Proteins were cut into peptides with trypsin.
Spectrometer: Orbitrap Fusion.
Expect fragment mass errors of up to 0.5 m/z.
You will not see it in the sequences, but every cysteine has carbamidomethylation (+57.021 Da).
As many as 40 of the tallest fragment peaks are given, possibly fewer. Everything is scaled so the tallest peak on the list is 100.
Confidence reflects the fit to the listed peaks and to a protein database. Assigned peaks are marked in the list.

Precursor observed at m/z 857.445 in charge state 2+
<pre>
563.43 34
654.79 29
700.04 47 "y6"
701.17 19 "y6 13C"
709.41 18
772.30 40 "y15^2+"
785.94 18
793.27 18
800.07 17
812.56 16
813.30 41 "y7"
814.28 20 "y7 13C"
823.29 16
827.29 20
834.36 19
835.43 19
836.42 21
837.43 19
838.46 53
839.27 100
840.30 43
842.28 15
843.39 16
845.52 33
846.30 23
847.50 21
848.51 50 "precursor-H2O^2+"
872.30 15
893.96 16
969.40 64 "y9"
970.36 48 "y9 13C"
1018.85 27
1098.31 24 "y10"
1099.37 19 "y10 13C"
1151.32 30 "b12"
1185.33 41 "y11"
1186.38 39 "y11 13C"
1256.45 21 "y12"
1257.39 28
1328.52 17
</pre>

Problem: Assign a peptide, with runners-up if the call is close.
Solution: GISEAASEGVLHTAMIK
Reliability: near certain